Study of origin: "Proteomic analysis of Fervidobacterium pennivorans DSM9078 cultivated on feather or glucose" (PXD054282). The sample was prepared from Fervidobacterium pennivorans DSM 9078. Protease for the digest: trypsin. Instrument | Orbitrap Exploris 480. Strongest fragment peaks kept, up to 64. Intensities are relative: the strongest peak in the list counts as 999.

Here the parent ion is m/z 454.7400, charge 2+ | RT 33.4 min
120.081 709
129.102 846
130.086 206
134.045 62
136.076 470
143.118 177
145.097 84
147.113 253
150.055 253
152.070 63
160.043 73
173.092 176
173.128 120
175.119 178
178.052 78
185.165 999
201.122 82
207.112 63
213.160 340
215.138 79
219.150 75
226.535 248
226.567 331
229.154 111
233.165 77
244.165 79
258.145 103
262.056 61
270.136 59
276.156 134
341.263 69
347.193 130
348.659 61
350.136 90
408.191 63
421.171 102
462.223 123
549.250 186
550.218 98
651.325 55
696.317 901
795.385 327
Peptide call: IVFSDAEK
Match probability: 99%
Mods: none
Elemental formula: C41H65N9O14
Calculated mass: 907.4651 Da
Precursor error: +0.4 ppm
Share of listed intensity explained: 63%
Bond coverage: 7 of 7
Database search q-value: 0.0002
From protein: Dephospho-CoA kinase (coaE, H9UDI6)
Protein's organism: Fervidobacterium pennivorans
Observed mass: 907.465 Da
Stretches of unproven order: none
Matched peaks: immonium F 120.081; y1-H2O+ 129.102; y1-NH3+ 130.086; y1+ 147.113; a2+ 185.165; b2+ 213.160; y2-H2O+ 258.145; y2+ 276.156; y3+ 347.193; y6++ 348.659; internal FSD 350.136; internal FSDA 421.171; y4+ 462.223; y5+ 549.250; y6+ 696.317; y7+ 795.385